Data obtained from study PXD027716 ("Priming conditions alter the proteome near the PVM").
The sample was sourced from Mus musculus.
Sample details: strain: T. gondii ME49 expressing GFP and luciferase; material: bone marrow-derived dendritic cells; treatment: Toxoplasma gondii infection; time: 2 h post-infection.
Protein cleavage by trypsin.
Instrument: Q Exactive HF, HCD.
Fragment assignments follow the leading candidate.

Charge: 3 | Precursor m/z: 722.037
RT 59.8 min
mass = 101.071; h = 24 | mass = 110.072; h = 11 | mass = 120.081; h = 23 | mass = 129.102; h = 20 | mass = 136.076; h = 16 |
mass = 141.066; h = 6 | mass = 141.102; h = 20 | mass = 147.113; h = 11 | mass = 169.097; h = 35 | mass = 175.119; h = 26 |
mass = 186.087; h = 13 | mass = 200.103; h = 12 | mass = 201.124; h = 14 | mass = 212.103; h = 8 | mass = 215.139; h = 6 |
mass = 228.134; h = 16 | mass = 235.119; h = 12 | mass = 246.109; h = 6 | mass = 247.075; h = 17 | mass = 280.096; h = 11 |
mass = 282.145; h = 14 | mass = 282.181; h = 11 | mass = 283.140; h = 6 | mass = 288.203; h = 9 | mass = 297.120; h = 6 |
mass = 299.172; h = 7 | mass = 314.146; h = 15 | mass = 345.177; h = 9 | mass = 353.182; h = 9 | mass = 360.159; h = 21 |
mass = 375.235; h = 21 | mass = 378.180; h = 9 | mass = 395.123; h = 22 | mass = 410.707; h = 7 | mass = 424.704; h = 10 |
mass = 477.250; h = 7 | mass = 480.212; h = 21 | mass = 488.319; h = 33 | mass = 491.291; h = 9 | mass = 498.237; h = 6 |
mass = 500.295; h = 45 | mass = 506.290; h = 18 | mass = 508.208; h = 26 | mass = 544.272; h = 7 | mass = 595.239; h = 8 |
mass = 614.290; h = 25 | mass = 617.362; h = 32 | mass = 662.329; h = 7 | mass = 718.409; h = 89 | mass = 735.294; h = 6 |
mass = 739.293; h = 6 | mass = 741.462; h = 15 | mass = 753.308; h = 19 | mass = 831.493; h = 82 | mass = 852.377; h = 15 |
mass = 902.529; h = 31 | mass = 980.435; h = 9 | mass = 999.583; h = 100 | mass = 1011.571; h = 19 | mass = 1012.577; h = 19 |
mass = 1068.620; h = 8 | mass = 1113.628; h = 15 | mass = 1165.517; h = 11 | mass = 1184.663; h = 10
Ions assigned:
- 175.12: y1
- 288.20: y2
- 375.24: y3
- 488.32: y4
- 617.36: y5
- 718.41: y6
- 831.49: y7
- 902.53: y8
- 999.58: y9
- 500.30: y9^2
- 1113.63: y10
- 1184.66: y11
- 280.10: b2
- 395.12: b3
- 508.21: b4
- 595.24: b5
- 753.31: b7
- 852.38: b8
- 980.44: b9
- 1165.52: b11
- 491.29: y9-18^2
- 735.29: b7-18
- 480.21: a4
- 141.10: internal-PA-28
- 169.10: internal-PA
- 186.09: internal-AN
- 200.10: internal-QA
- 201.12: internal-IS
- 212.10: internal-NP
- 215.14: internal-LT
- 228.13: internal-VQ
- 246.11: internal-SSA
- 282.18: internal-PAL
- 283.14: internal-ANP
- 299.17: internal-AVQ
- 314.15: internal-QAN
- 345.18: internal-SSAV
- 101.07: imm. Q
Peptide: C(+47.98)KDISSAVQANPALTELSLR - likely, 80%